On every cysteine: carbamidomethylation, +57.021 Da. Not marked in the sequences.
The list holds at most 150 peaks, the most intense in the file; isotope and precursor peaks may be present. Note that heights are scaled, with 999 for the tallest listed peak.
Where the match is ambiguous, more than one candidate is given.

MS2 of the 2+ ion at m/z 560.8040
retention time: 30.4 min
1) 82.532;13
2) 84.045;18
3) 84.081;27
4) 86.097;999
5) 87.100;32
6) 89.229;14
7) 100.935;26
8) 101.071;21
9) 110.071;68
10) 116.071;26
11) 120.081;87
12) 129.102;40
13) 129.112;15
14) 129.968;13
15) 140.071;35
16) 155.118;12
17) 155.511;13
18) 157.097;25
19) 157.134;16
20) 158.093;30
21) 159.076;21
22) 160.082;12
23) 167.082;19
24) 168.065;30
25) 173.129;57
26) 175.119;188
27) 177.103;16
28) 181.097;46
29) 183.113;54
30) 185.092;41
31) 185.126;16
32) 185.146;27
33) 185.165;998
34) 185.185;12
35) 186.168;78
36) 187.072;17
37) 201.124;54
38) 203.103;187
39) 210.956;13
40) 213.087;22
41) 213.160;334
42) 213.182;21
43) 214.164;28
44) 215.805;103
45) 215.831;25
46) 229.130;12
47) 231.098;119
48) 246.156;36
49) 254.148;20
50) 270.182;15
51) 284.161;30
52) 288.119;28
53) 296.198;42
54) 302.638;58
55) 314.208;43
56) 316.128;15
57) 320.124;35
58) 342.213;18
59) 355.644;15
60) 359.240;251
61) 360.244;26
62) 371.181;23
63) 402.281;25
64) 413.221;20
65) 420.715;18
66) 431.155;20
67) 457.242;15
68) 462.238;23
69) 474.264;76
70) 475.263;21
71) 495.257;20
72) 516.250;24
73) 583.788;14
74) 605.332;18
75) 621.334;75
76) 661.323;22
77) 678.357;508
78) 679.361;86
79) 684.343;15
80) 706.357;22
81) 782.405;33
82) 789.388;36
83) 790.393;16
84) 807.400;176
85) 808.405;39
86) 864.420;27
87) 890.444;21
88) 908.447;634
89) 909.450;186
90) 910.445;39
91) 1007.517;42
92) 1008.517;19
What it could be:
1. LVTEGFDLAR (prob. 0.99)
Chemical formula: C50H81N13O16; Mass error: +0.9 ppm; Share of listed intensity explained: 83%; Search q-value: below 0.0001; Protein: T complex protein 1 subunit zeta (EmuJ_000140900, A0A077RCZ4); Protein's organism: Echinococcus multilocularis; Precursor neutral mass: 1119.593 Da; Residues the ladder does not order: none
Peak labels:
m/z 84.045: immonium E-H2O
m/z 86.097: immonium L/I
m/z 87.100: immonium L/I isotope
m/z 120.081: immonium F
m/z 129.112: immonium R
m/z 157.134: int. LA-CO
m/z 158.093: y1-NH3
m/z 159.076: int. EG-CO
m/z 173.129: int. VT-CO
m/z 175.119: y1
m/z 183.113: int. VT-H2O
m/z 185.126: int. LA
m/z 185.165: a2
m/z 186.168: a2 isotope
m/z 187.072: int. EG
m/z 201.124: int. VT
m/z 203.103: int. TE-CO
m/z 213.087: int. TE-H2O
m/z 213.160: b2
m/z 214.164: b2 isotope
m/z 229.130: y2-NH3
m/z 231.098: int. TE
m/z 246.156: y2
m/z 288.119: int. TEG
m/z 296.198: b3-H2O
m/z 314.208: b3
m/z 320.124: int. GFD
m/z 342.213: y3-NH3
m/z 359.240: y3
m/z 360.244: y3 isotope
m/z 457.242: y4-NH3
m/z 474.264: y4
m/z 475.263: y4 isotope
m/z 495.257: y9-H2O++
m/z 621.334: y5
m/z 678.357: y6
m/z 679.361: y6 isotope
m/z 789.388: y7-H2O
m/z 790.393: y7-H2O isotope
m/z 807.400: y7
m/z 808.405: y7 isotope
m/z 890.444: y8-H2O
m/z 908.447: y8
m/z 909.450: y8 isotope
m/z 1007.517: y9
m/z 1008.517: y9 isotope

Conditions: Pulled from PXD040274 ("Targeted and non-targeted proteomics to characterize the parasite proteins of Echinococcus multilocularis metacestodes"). organism=Echinococcus multilocularis. Conditions of this sample: material: metacestode vesicle tissue; method: nanoLC C18, Q Exactive, data-dependent label-free. Enzyme used for proteolysis: trypsin. The fragmentation method was HCD.